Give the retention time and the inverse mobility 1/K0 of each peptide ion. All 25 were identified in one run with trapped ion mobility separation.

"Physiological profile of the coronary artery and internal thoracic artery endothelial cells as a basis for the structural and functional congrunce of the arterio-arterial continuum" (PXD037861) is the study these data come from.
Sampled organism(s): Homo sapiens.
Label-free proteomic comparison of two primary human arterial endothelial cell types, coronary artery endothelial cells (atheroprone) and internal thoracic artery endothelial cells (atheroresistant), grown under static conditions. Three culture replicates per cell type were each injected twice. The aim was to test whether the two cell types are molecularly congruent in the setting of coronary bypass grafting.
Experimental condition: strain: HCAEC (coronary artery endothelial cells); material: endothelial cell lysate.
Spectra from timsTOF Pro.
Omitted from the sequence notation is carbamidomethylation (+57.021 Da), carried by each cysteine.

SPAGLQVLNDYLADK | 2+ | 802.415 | 28.3 min | 1.081
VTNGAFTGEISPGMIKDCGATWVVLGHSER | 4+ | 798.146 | 33.4 min | 1.079
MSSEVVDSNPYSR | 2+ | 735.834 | 14.9 min | 1.032
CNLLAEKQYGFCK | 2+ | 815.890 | 19.6 min | 1.103
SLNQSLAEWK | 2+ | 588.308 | 21.5 min | 0.905
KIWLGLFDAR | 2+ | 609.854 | 31.9 min | 0.974
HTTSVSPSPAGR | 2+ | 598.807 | 7.0 min | 0.921
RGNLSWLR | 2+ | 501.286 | 17.1 min | 0.859
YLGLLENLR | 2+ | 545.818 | 31.1 min | 0.911
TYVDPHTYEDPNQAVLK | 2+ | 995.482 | 20.1 min | 1.175
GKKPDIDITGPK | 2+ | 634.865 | 11.0 min | 0.985
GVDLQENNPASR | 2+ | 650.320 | 11.9 min | 0.981
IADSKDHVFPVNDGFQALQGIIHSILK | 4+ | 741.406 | 46.7 min | 1.023
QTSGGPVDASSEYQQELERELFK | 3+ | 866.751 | 33.1 min | 1.050
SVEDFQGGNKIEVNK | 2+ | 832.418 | 14.9 min | 1.113
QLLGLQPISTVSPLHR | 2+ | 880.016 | 30.2 min | 1.167
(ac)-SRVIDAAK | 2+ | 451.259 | 10.5 min | 0.859
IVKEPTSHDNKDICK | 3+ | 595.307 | 7.1 min | 0.885
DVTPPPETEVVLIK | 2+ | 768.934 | 27.8 min | 1.071
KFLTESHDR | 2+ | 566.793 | 7.4 min | 0.925
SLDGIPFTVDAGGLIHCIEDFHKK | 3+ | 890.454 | 39.9 min | 1.134
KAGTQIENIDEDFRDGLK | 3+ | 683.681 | 22.9 min | 0.937
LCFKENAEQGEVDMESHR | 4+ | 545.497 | 16.6 min | 0.861
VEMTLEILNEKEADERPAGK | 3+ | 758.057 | 24.2 min | 1.015
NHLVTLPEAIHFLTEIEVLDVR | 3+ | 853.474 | 46.8 min | 1.119